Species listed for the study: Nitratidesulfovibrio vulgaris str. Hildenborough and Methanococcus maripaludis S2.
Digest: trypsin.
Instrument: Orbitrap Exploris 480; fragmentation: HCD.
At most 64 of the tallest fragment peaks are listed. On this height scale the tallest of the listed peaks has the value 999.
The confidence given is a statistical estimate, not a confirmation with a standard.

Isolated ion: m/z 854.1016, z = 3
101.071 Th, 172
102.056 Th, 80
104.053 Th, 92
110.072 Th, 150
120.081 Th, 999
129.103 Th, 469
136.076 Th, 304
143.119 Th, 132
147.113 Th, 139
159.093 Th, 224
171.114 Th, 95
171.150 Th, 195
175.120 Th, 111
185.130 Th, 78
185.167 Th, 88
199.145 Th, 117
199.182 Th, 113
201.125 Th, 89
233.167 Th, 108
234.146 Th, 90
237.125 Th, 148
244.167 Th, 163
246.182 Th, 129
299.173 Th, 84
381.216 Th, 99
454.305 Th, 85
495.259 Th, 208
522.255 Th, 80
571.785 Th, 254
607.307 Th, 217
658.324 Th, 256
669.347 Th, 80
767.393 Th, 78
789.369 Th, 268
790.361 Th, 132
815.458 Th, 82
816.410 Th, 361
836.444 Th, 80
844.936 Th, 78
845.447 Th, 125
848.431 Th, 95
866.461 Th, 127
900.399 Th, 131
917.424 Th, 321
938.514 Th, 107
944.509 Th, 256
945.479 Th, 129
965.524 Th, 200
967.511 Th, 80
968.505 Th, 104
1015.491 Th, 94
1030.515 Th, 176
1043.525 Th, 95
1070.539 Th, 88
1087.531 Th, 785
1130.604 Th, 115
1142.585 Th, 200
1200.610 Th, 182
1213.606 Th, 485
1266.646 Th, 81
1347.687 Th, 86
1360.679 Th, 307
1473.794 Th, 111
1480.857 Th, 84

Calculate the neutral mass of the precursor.
2559.283 Da = 3 × (m/z − 1.00728).

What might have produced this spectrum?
{"VVEFHGFPTAGAFIGIQMYNFSK": 0.99}

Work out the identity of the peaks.
101.071: immonium Q; 102.056: immonium E; 104.053: immonium M; 110.072: immonium H; 120.081: immonium F; 129.103: y(1)-H2O; 136.076: immonium Y; 143.119: internal IG-CO; 147.113: y(1); 171.114: internal IG; 171.150: a(2); 199.145: b(2); 234.146: y(2); 299.173: internal GIQ; 381.216: y(3); 495.259: y(4); 571.785: b(11)²⁺; 607.307: b(12)²⁺; 658.324: y(5); 669.347: b(6); 789.369: y(6); 816.410: b(7); 848.431: parent-NH3³⁺; 900.399: y(7)-NH3; 917.424: y(7); 1030.515: y(8); 1043.525: y(19)²⁺; 1087.531: y(9); 1200.610: y(10); 1213.606: b(12); 1347.687: y(11); 1360.679: b(13)

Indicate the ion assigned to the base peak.
At m/z 120.081 the ion is immonium F, which denotes the immonium ion of phenylalanine.